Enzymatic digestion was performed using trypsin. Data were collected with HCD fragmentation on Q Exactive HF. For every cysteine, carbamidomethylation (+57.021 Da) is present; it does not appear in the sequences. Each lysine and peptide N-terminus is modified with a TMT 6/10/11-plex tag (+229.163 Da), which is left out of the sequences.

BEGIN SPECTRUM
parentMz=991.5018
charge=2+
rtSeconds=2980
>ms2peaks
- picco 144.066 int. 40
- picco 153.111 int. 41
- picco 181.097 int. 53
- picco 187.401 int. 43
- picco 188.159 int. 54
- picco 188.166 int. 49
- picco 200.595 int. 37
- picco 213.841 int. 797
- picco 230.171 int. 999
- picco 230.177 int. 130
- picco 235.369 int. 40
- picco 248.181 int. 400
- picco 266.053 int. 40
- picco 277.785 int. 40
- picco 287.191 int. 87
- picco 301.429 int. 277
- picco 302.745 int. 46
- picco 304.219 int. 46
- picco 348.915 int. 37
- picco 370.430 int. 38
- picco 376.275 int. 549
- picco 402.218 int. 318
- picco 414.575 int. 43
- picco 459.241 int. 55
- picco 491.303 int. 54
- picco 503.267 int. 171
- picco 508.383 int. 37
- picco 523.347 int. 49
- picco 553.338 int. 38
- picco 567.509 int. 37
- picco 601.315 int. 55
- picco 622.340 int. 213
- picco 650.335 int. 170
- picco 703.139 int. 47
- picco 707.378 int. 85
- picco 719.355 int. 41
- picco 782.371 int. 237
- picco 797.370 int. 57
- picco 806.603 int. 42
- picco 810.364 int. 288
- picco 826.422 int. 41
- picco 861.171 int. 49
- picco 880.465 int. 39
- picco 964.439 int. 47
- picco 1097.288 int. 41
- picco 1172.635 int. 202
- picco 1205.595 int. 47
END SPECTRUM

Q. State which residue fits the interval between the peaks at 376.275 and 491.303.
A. The interval measures 115.028 and matches aspartate (D), residue mass 115.027.

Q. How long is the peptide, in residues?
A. The peptide has 14 residues.

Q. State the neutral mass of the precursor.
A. With 1.00728 as the proton mass, (m/z − 1.00728) × 2 = 1980.989 Da.

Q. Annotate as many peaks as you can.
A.
  230.171 cleaved tag
  287.191 b1
  376.275 y1
  402.218 b2
  491.303 y2
  503.267 b3
  622.340 a4
  650.335 b4
  707.378 y4
  782.371 a5
  810.364 b5
  964.439 b7
  1172.635 y9

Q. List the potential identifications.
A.
  GDTFCPGPTLSEDK, 0.99

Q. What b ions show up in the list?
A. b1, b2, b3, b4, b5 and b7.

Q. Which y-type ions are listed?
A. y1, y2, y4 and y9.

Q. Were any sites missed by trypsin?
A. No, none.